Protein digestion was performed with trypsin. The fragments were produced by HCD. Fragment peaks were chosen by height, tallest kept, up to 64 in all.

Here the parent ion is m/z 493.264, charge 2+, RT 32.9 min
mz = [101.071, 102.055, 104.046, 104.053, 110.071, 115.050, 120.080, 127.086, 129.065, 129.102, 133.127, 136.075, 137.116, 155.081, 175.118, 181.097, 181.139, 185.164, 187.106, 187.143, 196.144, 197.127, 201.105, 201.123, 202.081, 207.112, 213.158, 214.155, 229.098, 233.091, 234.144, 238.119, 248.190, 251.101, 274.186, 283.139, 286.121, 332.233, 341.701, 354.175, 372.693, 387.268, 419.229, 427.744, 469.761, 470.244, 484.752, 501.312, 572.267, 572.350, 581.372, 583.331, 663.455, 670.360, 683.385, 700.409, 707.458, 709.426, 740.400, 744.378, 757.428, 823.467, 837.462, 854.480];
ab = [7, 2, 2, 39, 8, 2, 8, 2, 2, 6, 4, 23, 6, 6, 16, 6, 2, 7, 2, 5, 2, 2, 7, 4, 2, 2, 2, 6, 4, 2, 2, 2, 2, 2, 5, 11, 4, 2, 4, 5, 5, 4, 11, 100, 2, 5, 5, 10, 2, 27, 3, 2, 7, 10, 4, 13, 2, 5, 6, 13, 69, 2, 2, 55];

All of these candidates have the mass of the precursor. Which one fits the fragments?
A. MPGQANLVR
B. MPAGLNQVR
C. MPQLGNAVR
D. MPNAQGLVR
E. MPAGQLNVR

The answer is A, MPGQANLVR. Tally of matched b and y ions: 11 for A, 7 for B, 7 for C, 8 for D and 7 for E.

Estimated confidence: 99%
Ion assignments:
175.12  y1 +R
274.19  y2 +V
387.27  y3 +L
501.31  y4 +N
572.35  y5 +A
700.41  y6 +Q
757.43  y7 +G
854.48  y8 +P
427.74  y8^2+
229.10  b2 +MP
286.12  b3 +G
683.39  y6-17
740.40  y7-17
837.46  y8-17
419.23  y8-17^2+
201.11  a2
484.75  precursor-17^2+
127.09  internal PG-28
155.08  internal PG
185.16  internal LV-28
213.16  internal LV
283.14  internal PGQ
354.18  internal PGQA
101.07  imm Q
104.05  imm M